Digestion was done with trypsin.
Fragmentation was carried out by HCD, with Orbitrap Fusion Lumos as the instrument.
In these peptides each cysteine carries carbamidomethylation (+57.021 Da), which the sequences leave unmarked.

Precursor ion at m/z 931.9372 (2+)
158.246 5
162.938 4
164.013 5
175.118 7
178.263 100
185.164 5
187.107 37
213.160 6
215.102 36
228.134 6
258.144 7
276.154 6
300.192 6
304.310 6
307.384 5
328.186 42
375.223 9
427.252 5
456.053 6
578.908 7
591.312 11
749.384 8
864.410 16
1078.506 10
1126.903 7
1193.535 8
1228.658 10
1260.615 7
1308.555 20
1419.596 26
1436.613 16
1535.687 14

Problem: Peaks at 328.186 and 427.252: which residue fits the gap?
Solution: The two peaks differ by 99.066; this matches valine (V), residue mass 99.068.

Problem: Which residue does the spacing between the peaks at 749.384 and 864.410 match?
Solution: Observed 115.026, residue mass 115.027, matched to aspartate (D).

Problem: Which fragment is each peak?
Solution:
276.154: y2 +EK
375.223: y3 +V
749.384: y6 +CTL
864.410: y7 +D
1078.506: y9 +DV
1193.535: y10 +D
1308.555: y11 +D
1436.613: y12 +Q
1535.687: y13 +V
215.102: b2 +DV
328.186: b3 +I
427.252: b4 +V
258.144: y2-H2O
1419.596: y12-NH3
187.107: a2
300.192: a3
185.164: internal-VI-CO
213.160: internal-VI
228.134: internal-VQ

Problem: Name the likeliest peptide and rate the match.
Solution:
* DVIVQDDDVDCTLVEK (prob. 99%)

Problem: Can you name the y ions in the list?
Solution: y2, y3, y6, y7, y9, y10, y11, y12 and y13.